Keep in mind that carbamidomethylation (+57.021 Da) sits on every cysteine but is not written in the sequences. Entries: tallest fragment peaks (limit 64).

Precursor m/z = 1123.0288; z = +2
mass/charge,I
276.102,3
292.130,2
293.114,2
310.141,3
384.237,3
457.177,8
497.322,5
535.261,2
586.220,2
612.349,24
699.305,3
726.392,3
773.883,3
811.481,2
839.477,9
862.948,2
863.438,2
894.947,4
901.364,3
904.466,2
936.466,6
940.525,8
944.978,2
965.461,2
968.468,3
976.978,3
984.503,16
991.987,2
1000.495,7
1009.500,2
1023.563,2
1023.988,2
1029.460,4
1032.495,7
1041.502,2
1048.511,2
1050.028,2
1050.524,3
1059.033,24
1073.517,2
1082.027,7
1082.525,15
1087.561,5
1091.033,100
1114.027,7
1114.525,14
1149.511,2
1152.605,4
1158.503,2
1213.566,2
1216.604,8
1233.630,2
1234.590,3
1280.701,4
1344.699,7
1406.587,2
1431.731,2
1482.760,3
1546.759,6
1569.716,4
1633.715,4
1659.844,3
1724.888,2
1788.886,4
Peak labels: 1091.033 [precursor-CH4SO²⁺]; 612.349 [b5]; 1114.525 [precursor-NH3²⁺]; 839.477 [b7]; 940.525 [b8]; 457.177 [y3]; 1216.604 [b10]; 1114.027 [precursor-H2O²⁺]; 1344.699 [b11]; 1032.495 [b17²⁺]; 1546.759 [b13]; 1087.561 [b9]; 497.322 [b4]; 1633.715 [y13]; 1280.701 [b11-CH4SO]; 1029.460 [y8]; 894.947 [b15²⁺]; 1569.716 [y13-CH4SO]; 1152.605 [b10-CH4SO]; 1788.886 [b15]; 726.392 [b6]; 968.468 [b16²⁺]; 310.141 [y2]; 773.883 [b13²⁺]; 1659.844 [b14]; 384.237 [b3]; 699.305 [y5]; 901.364 [y7]; 1482.760 [b13-CH4SO]; 811.481 [a7]; 1158.503 [y9]; 1431.731 [b12]; 1724.888 [b15-CH4SO]; 293.114 [y2-NH3]; 1023.563 [b9-CH4SO]; 292.130 [y2-H2O]; 1023.988 [b17-NH3²⁺]; 965.461 [y8-CH4SO]; 586.220 [y4]; 1406.587 [y11]
Likeliest peptide: RQVLDNLTM[Oxidation]EKSDLEM[Oxidation]QY
Confidence in the match: 99%
Share of listed intensity explained: 71% | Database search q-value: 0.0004 | Protein: Keratin, type I cytoskeletal 9 (KRT9, P35527) | Observed mass: 2244.043 Da

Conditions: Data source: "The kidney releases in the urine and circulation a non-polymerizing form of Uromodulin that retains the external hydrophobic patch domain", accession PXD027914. Taxonomy: Homo sapiens. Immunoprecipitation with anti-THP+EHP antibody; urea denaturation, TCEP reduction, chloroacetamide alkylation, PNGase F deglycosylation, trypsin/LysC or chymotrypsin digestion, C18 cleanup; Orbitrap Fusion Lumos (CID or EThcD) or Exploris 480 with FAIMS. Conditions of this sample: method: Orbitrap Fusion Lumos, chymotrypsin digest, EThcD. Protease used: chymotrypsin. Note that fragmentation was by HCD.